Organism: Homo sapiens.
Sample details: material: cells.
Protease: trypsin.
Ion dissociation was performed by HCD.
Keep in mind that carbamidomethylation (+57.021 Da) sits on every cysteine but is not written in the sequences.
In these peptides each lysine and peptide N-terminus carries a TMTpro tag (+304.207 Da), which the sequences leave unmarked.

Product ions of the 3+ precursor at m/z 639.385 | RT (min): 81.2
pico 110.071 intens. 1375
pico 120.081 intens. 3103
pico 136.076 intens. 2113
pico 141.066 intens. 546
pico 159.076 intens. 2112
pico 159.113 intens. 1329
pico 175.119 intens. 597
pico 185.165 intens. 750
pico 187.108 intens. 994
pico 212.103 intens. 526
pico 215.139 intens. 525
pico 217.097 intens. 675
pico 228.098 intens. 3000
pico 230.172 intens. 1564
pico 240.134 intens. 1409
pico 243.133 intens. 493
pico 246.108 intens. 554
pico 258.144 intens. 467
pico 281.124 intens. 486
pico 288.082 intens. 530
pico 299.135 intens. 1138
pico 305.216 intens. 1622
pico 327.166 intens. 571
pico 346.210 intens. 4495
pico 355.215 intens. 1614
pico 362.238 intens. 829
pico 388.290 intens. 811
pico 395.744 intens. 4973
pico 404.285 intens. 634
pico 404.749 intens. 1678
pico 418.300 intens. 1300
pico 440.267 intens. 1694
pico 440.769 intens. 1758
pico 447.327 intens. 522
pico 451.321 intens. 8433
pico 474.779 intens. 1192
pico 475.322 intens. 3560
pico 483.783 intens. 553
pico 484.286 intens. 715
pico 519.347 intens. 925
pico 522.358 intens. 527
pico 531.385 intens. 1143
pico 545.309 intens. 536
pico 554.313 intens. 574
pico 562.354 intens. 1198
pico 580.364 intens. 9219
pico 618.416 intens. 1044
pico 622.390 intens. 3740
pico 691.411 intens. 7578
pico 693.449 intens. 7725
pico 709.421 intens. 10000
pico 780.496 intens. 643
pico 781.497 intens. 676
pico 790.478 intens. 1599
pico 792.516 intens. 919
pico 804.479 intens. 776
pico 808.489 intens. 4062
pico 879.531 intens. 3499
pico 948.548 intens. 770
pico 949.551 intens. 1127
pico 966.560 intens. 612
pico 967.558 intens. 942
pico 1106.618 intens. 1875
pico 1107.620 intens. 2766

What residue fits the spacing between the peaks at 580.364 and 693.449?
Observed difference: 113.085. Matching residue: leucine or isoleucine (L/I). Residue mass: 113.084.

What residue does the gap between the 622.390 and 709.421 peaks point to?
Here the gap is 87.031, a match for serine (S) with its residue mass of 87.032.

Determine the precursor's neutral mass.
1915.133 Da. Working: subtract the proton mass 1.00728 from the m/z, then multiply by 3.

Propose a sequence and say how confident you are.
#1 GIFSVASASVIEK 99%

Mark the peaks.
120.081 → imm. F
141.066 → int(AS-H2O)
159.076 → int(AS)
159.113 → int(SV-CO)
187.108 → int(SV)
215.139 → int(IE-CO)
228.098 → int(SAS-H2O)
240.134 → int(SVA-H2O)
243.133 → int(IE)
246.108 → int(SAS)
258.144 → int(SVA)
305.216 → tag ion
362.238 → b(1)
447.327 → a(2)
451.321 → y(1)
475.322 → b(2)
562.354 → y(2)-H2O
580.364 → y(2)
622.390 → b(3)
691.411 → b(4)-H2O
693.449 → y(3)
709.421 → b(4)
780.496 → a(5)
790.478 → b(5)-H2O
792.516 → y(4)
808.489 → b(5)
879.531 → b(6)
948.548 → b(7)-H2O
966.560 → b(7)
1106.618 → b(9)-H2O

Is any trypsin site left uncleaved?
Zero.

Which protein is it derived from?
Heat shock 70 kDa protein 4L (HSPA4L, O95757), residues 488 to 500.

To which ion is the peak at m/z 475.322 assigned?
Identity of m/z 475.322: b(2) - the first 2 residues (GI), charge 1+.